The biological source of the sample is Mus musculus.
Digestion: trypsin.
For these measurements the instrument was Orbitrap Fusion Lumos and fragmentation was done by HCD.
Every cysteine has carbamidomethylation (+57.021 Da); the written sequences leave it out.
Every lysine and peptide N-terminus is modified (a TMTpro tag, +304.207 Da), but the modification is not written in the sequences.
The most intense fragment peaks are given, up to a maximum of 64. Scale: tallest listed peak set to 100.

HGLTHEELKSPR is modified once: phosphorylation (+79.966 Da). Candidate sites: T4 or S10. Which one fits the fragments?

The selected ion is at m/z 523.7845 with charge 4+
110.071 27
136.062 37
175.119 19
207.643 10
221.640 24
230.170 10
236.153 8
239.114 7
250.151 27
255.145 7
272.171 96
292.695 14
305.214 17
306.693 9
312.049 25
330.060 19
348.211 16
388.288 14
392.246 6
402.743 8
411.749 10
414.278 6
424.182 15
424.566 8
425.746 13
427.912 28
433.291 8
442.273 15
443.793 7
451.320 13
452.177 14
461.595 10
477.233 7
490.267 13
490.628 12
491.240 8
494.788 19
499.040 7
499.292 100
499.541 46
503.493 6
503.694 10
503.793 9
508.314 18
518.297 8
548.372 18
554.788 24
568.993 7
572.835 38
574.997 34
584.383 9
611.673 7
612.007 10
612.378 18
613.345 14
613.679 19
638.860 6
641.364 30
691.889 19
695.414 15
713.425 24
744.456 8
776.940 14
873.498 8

S10 accounts for b6++ at 490.267, b7++ at 554.788 and b4 at 713.425, which T4 cannot do. Localized to S10: HGLTHEELKS[+79.9663]PR.

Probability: 99%
Labelled peaks:
| m/z | ion |
|---|---|
| 110.071 | Imm-H |
| 175.119 | y1 |
| 221.640 | b1++ |
| 239.114 | int(TH) |
| 250.151 | b2++ |
| 255.145 | y2-NH3 |
| 272.171 | y2 |
| 305.214 | intact tag |
| 306.693 | b3++ |
| 348.211 | b4-H2O++ |
| 414.278 | a1 |
| 425.746 | b5++ |
| 442.273 | b1 |
| 443.793 | y5-H3PO4++ |
| 490.267 | b6++ |
| 499.292 | b2 |
| 508.314 | y6-H3PO4++ |
| 554.788 | b7++ |
| 572.835 | y7-H3PO4++ |
| 584.383 | a3 |
| 612.378 | b3 |
| 641.364 | y8-H3PO4++ |
| 691.889 | y9-H3PO4++ |
| 695.414 | b4-H2O |
| 713.425 | b4 |
| 776.940 | y11-H3PO4++ |